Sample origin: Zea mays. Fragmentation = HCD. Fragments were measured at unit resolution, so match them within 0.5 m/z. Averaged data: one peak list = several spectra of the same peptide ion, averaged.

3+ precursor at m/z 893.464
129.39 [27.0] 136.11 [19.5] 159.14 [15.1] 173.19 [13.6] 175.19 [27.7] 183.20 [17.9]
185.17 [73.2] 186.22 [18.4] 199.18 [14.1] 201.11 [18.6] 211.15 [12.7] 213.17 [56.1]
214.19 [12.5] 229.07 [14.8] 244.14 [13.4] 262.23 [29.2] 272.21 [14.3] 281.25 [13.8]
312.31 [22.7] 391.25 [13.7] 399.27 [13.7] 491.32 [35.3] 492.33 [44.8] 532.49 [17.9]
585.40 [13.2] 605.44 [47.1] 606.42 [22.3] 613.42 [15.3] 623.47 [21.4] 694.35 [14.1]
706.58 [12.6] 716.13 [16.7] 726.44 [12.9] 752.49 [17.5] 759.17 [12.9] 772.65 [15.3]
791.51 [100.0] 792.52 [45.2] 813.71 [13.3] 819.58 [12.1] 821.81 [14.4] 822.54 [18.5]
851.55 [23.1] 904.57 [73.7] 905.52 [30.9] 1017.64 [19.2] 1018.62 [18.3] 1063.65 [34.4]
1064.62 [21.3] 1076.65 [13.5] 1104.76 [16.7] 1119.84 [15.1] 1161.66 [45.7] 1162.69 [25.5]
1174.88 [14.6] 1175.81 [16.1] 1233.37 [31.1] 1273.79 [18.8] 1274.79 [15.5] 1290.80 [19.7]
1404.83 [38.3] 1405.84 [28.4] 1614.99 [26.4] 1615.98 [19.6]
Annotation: 175.19 [y1 +R], 262.23 [y2 +S], 391.25 [y3 +E], 492.33 [y4 +T], 605.44 [y5 +I], 791.51 [y6 +W], 904.57 [y7 +L], 1017.64 [y8 +I], 1104.76 [y9 +S], 1290.80 [y11 +EG], 1404.83 [y12 +N], 1614.99 [y14 +PL], 1119.84 [y20^2], 1233.37 [y22^2 +VE], 213.17 [b2 +VI], 312.31 [b3 +V], 585.40 [b6 +EGS], 244.14 [y2-18], 1273.79 [y11-17], 822.54 [b16-18^2], 185.17 [a2], 1161.66 [y10 or b11], 159.14 [W immonium], 606.42 [y5+i], 792.52 [y6+i], 905.52 [y7+i], 1405.84 [y12+i], 1615.98 [y14+i]
Possible sequences:
1. VIVEGSVQHN[+0.9840]PLNEGSILWITESR (45%)
2. VIVEGSVQ[+0.9840]HNPLNEGSILWITESR (30%)
3. VIVEGSVQHNPLN[+0.9840]EGSILWITESR (25%)